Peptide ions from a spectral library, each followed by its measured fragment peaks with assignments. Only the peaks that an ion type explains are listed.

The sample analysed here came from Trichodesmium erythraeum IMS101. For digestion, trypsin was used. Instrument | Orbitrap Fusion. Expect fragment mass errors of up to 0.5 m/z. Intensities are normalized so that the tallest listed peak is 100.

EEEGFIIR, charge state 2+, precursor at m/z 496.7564
Masse 175.02 Int. 57 = y1+
Masse 231.01 Int. 30 = a2+
Masse 241.00 Int. 41 = b2-H2O+
Masse 259.06 Int. 15 = b2+
Masse 271.13 Int. 16 = y2-NH3+
Masse 288.17 Int. 53 = y2+
Masse 401.21 Int. 81 = y3+
Masse 402.15 Int. 26 = y3+ 13C
Masse 548.30 Int. 23 = y4+
Masse 605.29 Int. 100 = y5+
Masse 606.34 Int. 32 = y5+ 13C
Masse 716.33 Int. 21 = y6-H2O+
Masse 734.29 Int. 59 = y6+
Masse 735.32 Int. 30 = y6+ 13C
Match probability: 0.99

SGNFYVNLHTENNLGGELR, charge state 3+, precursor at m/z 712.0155
Masse 136.09 Int. 27 = Y immonium
Masse 144.99 Int. 22 = b2+
Masse 259.04 Int. 46 = b3+
Masse 288.14 Int. 42 = y2+
Masse 406.17 Int. 20 = b4+
Masse 437.20 Int. 18 = y8++
Masse 531.21 Int. 76 = y5+
Masse 532.29 Int. 22 = y5+ 13C
Masse 620.21 Int. 48 = y11++
Masse 644.32 Int. 27 = y6+
Masse 734.25 Int. 22 = y13++
Masse 758.33 Int. 20 = y7+
Masse 774.82 Int. 24 = y14-NH3++ or y14-H2O++
Masse 783.78 Int. 27 = y14++
Masse 865.34 Int. 24 = y15++
Masse 872.33 Int. 41 = y8+
Masse 1001.42 Int. 33 = y9+
Masse 1102.44 Int. 100 = y10+
Masse 1103.45 Int. 83 = y10+ 13C
Masse 1239.53 Int. 69 = y11+
Masse 1240.54 Int. 32 = y11+ 13C
Match probability: 0.99

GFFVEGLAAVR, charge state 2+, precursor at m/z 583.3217
Masse 175.04 Int. 18 = y1+
Masse 177.06 Int. 24 = a2+
Masse 205.06 Int. 16 = b2+
Masse 274.04 Int. 8 = y2+
Masse 334.02 Int. 7 = b3-H2O+
Masse 345.19 Int. 9 = y3+
Masse 352.10 Int. 22 = b3+
Masse 416.16 Int. 25 = y4+
Masse 529.22 Int. 12 = y5+
Masse 586.26 Int. 75 = y6+
Masse 587.28 Int. 17 = y6+ 13C
Masse 697.36 Int. 8 = y7-H2O+
Masse 715.33 Int. 100 = y7+
Masse 716.28 Int. 31 = y7+ 13C
Masse 814.34 Int. 74 = y8+
Masse 815.38 Int. 16 = y8+ 13C
Masse 961.41 Int. 25 = y9+
Masse 962.43 Int. 13 = y9+ 13C
Match probability: 0.99